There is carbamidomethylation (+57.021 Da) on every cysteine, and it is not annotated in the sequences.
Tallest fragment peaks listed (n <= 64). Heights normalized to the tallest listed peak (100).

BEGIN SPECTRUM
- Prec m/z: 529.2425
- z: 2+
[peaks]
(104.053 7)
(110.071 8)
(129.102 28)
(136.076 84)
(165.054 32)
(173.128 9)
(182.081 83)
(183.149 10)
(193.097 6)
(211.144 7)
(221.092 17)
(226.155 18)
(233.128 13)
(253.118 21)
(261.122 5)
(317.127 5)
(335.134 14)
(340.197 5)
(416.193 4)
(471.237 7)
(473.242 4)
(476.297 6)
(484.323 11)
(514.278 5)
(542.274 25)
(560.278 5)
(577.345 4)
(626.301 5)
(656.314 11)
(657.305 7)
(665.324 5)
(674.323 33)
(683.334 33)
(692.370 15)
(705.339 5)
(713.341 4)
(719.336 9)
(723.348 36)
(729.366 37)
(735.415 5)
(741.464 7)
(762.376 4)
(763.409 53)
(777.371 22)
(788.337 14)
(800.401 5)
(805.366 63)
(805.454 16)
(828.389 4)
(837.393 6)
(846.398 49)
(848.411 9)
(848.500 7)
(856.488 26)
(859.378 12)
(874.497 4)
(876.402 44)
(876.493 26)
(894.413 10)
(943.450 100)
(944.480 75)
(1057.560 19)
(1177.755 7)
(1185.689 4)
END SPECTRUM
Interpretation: YGNPKNMAY (confident, 99%)
Mods: none | Mass error: +0.5 ppm
Peak labels: y1 at 182.08; y2 at 253.12; y5 at 626.30; y6 at 723.35; y7 at 837.39; y8 at 894.41; b2 at 221.09; b3 at 335.13; b5 at 560.28; b6 at 674.32; b7 at 805.37; b8 at 876.40; b3-H2O at 317.13; b5-H2O at 542.27; b6-H2O at 656.31; b6-NH3 at 657.31; b7-NH3 at 788.34; b8-NH3 at 859.38; a2 at 193.10; a7 at 777.37; a8 at 848.41; int(PK) at 226.16; int(NPK) at 340.20; int(PKNM) at 471.24; immonium M at 104.05; immonium Y at 136.08

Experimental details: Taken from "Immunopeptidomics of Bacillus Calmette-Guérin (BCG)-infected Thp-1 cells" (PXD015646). The sample: organism: Homo sapiens infected with Mycobacterium bovis BCG; strain: THP-1; material: macrophage-like cells (PMA-differentiated); treatment: infection with BCG-GFP; extract: HLA class I-bound peptides (W6/32 immunoprecipitation); fraction: pooled even HPLC fractions. Enzyme: none (no digestion step). Instrument of acquisition: Orbitrap Fusion Lumos.